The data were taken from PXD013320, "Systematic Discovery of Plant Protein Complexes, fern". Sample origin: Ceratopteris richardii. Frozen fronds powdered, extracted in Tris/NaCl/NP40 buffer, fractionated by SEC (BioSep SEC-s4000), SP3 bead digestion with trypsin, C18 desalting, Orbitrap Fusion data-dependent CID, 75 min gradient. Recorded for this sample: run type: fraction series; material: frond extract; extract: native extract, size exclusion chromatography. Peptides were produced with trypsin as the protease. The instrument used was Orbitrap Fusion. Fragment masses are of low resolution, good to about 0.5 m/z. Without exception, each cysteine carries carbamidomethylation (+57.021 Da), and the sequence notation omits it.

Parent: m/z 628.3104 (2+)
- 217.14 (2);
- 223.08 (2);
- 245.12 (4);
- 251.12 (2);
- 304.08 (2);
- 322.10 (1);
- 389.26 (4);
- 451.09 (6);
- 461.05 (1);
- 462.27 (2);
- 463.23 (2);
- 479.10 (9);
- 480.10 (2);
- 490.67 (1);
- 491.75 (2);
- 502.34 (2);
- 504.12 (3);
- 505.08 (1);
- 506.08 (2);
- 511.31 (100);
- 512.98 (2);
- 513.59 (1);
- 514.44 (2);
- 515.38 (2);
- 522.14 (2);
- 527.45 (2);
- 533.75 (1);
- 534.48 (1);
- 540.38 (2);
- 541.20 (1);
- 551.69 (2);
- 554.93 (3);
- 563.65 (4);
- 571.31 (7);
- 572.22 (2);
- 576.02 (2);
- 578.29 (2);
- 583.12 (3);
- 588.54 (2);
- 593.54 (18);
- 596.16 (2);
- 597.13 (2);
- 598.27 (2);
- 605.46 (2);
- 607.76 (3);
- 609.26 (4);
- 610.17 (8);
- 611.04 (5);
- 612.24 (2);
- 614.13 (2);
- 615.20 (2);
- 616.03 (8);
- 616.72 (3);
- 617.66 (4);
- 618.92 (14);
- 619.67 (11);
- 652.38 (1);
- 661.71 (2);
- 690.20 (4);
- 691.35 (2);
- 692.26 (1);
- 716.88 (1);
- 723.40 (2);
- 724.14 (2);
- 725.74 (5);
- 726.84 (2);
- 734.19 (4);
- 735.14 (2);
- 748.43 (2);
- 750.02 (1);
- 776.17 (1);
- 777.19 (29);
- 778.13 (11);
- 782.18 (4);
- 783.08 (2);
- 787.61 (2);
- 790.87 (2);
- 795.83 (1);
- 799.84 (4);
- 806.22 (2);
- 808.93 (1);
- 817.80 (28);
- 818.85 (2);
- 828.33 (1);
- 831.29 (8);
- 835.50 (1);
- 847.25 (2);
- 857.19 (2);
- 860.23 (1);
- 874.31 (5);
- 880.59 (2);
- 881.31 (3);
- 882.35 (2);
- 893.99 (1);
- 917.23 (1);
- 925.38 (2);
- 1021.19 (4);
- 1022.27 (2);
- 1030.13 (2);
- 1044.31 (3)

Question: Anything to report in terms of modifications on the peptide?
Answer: Yes, it has oxidation on M9.

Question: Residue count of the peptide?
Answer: Number of residues: 11.

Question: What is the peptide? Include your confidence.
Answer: FSPFPSALM(ox)SR [very strong]

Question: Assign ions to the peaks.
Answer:
* 389.26 = y7²⁺
* 451.09 = a4
* 479.10 = b4
* 480.10 = b4+i
* 504.12 = y4-H2O
* 505.08 = y4-H2O+i
* 511.31 = y9²⁺
* 522.14 = y4
* 618.92 = prec-H2O²⁺
* 734.19 = b7
* 735.14 = b7+i
* 777.19 = y7
* 778.13 = y7+i

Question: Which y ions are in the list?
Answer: y4, y7 and y9.

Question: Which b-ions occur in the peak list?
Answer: b4 and b7.